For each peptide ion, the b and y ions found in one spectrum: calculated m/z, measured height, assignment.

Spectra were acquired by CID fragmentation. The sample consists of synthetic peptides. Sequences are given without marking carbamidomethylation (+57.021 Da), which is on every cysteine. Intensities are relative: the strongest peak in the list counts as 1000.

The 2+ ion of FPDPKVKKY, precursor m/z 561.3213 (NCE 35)
```
182.081,20 = y1
245.128,70 = b2
293.155,30 = b5++
310.176,150 = y2
333.221,20 = y5++
342.689,60 = b6++
360.155,660 = b3
381.747,530 = y6++
406.737,20 = b7++
438.271,70 = y3
439.261,210 = y7++
457.208,10 = b4
470.784,1000 = b8++
487.787,450 = y8++
537.340,70 = y4
585.303,30 = b5
665.434,30 = y5
684.372,100 = b6
762.487,930 = y6
812.466,330 = b7
877.514,110 = y7
940.561,40 = b8
974.567,20 = y8
```

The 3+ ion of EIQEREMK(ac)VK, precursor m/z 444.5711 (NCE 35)
```
147.113,80 = y1
243.134,10 = b2
246.181,70 = y2
274.167,60 = y4++
338.689,40 = y5++
371.193,40 = b3
416.287,1000 = y3
481.260,1000 = y7++
545.290,280 = y8++
547.327,230 = y4
601.832,60 = y9++
676.370,70 = y5
916.419,10 = b7
```

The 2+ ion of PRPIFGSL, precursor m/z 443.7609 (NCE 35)
```
132.102,100 = y1
219.134,170 = y2
254.161,460 = b2
276.155,80 = y3
306.187,60 = b5++
334.698,30 = b6++
378.214,1000 = b7++
395.235,110 = y7++
423.224,310 = y4
464.298,300 = b4
536.308,50 = y5
611.366,360 = b5
633.361,470 = y6
668.388,280 = b6
755.420,430 = b7
789.462,20 = y7
```

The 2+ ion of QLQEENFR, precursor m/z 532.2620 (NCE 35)
```
242.150,182 = b2
322.187,455 = y2
370.208,91 = b3
411.691,455 = y6++
436.230,727 = y3
468.233,91 = y7++
565.273,818 = y4
694.315,1000 = y5
822.374,455 = y6
```

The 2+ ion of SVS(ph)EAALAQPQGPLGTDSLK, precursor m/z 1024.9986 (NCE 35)
```
554.186,10 = b5
563.304,10 = y5
620.325,50 = y6
620.830,20 = y12++
625.223,20 = b6
712.891,140 = y14++
738.307,20 = b7
783.928,20 = y16++
809.344,40 = b8
830.462,60 = y8
848.449,10 = y17++
887.483,120 = y9
931.948,10 = y18++
937.403,90 = b9
981.483,10 = y19++
1112.595,1000 = y11
1162.514,20 = b11
1219.535,10 = b12
1240.653,210 = y12
1311.690,230 = y13
1424.774,90 = y14
1429.672,10 = b14
1495.812,40 = y15
1566.849,20 = y16
```

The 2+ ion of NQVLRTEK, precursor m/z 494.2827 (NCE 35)
```
147.113,50 = y1
243.109,450 = b2
276.155,30 = y2
323.698,30 = y5++
342.177,320 = b3
373.232,60 = y6++
377.203,110 = y3
421.230,40 = b7++
437.261,150 = y7++
455.261,90 = b4
533.304,210 = y4
611.362,110 = b5
646.388,710 = y5
712.410,70 = b6
745.457,1000 = y6
841.453,440 = b7
```

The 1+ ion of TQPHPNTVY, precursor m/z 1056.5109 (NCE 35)
```
464.225,160 = b4
593.293,400 = y5
675.321,40 = b6
730.352,30 = y6
776.369,50 = b7
827.405,1000 = y7
875.437,480 = b8
```

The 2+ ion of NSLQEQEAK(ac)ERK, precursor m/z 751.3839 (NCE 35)
```
303.214,290 = y2
315.166,290 = b3
432.257,200 = y3
443.225,60 = b4
465.754,20 = y7++
530.275,50 = y8++
535.759,40 = b9++
572.267,160 = b5
594.304,220 = y9++
602.362,420 = y4
650.846,1000 = y10++
673.399,790 = y5
678.331,70 = b11++
694.362,590 = y11++
700.326,80 = b6
802.442,580 = y6
829.369,90 = b7
900.406,60 = b8
930.500,850 = y7
1059.543,990 = y8
1070.511,90 = b9
1187.601,550 = y9
1199.554,150 = b10
1300.686,60 = y10
1355.655,80 = b11
```

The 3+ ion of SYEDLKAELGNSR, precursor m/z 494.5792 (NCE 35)
```
251.103,100 = b2
273.653,20 = y5++
373.693,10 = y7++
376.194,10 = y3
380.145,20 = b3
433.215,80 = y4
437.741,20 = y8++
468.719,40 = b8++
525.261,30 = b9++
546.299,120 = y5
551.796,170 = y10++
608.256,20 = b5
616.318,1000 = y11++
675.342,10 = y6
697.849,10 = y12++
746.379,20 = y7
936.431,20 = b8
```

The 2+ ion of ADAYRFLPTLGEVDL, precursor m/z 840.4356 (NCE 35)
```
247.129,20 = y2
346.197,110 = y3
421.172,20 = b4
475.240,30 = y4
518.267,20 = b9++
532.261,220 = y5
574.809,70 = b10++
577.273,230 = b5
603.319,80 = b11++
645.345,260 = y6
667.841,920 = b12++
711.885,30 = y12++
717.375,1000 = b13++
724.341,930 = b6
746.393,70 = y7
747.404,90 = y13++
774.888,810 = b14++
843.446,70 = y8
934.478,80 = b8
956.530,420 = y9
1035.526,280 = b9
1103.598,80 = y10
1148.610,930 = b10
1205.631,140 = b11
1259.699,40 = y11
1334.674,360 = b12
1433.742,80 = b13
```

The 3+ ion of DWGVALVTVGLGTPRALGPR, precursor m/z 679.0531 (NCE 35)
```
302.114,100 = b2
359.135,114 = b3
383.738,71 = y7++
434.262,729 = y8++
458.203,157 = b4
462.772,71 = y9++
519.314,114 = y10++
529.241,71 = b5
547.825,200 = y11++
597.359,100 = y12++
642.325,129 = b6
647.883,229 = y13++
669.415,43 = y6
697.417,286 = y14++
741.393,71 = b7
753.959,229 = y15++
761.922,43 = b15++
766.468,29 = y7
789.478,1000 = y16++
839.012,114 = y17++
842.441,43 = b8
867.516,800 = y8
924.537,29 = y9
941.509,43 = b9
998.531,43 = b10
1111.615,43 = b11
1168.636,114 = b12
```